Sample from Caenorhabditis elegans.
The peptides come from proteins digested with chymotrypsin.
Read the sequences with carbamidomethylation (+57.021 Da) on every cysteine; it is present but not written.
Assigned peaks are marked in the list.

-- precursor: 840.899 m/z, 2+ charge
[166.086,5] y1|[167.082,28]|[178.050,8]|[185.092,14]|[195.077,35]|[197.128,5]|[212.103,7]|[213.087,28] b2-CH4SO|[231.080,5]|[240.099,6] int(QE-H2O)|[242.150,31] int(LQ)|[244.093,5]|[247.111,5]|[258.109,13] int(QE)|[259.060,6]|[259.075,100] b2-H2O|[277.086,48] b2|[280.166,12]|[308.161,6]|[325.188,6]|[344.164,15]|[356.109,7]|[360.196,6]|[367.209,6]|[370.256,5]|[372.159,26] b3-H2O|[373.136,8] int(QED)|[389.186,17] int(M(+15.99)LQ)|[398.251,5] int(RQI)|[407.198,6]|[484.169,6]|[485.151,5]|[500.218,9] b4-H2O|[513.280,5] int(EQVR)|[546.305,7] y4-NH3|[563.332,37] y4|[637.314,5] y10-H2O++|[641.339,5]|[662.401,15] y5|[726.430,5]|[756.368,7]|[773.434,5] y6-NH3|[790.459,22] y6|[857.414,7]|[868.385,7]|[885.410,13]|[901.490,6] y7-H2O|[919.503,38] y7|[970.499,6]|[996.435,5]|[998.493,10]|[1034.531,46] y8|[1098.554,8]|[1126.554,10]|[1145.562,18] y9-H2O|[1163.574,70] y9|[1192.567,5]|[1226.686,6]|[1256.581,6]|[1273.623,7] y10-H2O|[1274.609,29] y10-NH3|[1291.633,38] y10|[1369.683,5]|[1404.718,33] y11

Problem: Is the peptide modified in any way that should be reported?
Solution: Yes, it is modified: oxidation on M2.

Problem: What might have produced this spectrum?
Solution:
1. EM(+15.99)LQEDEQVRQIF	secure

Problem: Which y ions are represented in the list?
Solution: y1, y4, y5, y6, y7, y8, y9, y10 and y11.

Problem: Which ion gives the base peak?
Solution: You are looking at b2-H2O at m/z 259.075, which corresponds to the first 2 residues (EM), charge 1+ after loss of water.

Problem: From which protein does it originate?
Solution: Transcriptional regulatory protein (taco-1, Q965T4), residues 266 to 278.